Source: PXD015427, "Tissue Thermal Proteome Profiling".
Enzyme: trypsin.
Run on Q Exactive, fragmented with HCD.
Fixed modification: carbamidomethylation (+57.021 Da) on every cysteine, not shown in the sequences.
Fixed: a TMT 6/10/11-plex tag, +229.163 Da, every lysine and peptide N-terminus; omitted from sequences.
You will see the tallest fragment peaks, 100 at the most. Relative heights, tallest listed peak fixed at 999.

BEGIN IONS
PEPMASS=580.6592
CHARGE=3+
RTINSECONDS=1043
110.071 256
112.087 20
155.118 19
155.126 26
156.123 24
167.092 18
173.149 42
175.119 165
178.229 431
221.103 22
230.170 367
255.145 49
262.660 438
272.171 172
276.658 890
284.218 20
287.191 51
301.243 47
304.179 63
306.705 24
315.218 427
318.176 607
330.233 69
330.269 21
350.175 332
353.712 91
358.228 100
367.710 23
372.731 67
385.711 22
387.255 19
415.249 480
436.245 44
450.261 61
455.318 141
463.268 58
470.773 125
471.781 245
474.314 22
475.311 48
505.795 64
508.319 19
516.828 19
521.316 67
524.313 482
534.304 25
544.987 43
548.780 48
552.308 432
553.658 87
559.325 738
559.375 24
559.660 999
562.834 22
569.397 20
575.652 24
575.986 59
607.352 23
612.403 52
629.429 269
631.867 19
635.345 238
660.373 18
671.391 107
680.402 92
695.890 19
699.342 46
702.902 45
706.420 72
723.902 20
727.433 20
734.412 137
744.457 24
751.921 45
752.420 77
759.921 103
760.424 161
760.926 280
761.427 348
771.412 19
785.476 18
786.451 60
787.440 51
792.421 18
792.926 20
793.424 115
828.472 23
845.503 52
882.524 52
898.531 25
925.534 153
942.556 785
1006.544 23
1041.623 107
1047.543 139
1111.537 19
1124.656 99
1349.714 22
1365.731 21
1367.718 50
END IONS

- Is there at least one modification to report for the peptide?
  Reportable modification: yes; oxidation on M5.

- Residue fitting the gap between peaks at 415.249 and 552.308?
  A difference of 137.059 is observed; it matches histidine (H), residue mass 137.059.

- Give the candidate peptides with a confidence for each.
  GAGHM[Oxidation]VPTDKPR (0.99)

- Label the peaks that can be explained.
  559.66	p-CH4SO+++ 13C
276.66	b4++
942.56	y6
559.33	p-CH4SO+++
524.31	a4
415.25	b3
552.31	b4
315.22	y3++
230.17	intact tag
350.18	b5++
629.43	y3
110.07	H immonium
471.78	y6++
635.35	b5-CH4SO
272.17	y2
175.12	y1
925.53	y6-NH3
455.32	int(KP)
1047.54	b9-CH4SO
734.41	b6-CH4SO
1041.62	y7
671.39	int(PTDK)
358.23	b2
1124.66	y8-CH4SO
330.23	a2
521.32	y7++
372.73	y4++
463.27	y6-NH3++
612.40	y3-NH3
845.50	y5
287.19	b1
255.15	y2-NH3
699.34	b5
306.71	y3-NH3++
744.46	y4
828.47	y5-NH3
112.09	R-NH3 immonium
727.43	y4-NH3
1111.54	b9
387.26	a3